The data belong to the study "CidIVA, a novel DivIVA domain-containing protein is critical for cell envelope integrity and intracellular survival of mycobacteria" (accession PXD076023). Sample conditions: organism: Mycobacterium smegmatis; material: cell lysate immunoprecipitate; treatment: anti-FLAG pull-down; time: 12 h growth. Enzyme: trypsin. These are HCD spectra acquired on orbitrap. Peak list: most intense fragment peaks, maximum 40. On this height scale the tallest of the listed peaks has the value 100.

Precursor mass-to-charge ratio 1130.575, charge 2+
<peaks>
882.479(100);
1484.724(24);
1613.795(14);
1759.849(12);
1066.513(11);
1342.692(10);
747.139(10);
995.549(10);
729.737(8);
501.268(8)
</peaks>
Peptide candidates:
1. TSAQLFEAAC(cam)SVIPGGVNSPVR: 60%
Peak identities: 501.268 b5, 882.479 y9, 995.549 y10, 1759.849 y17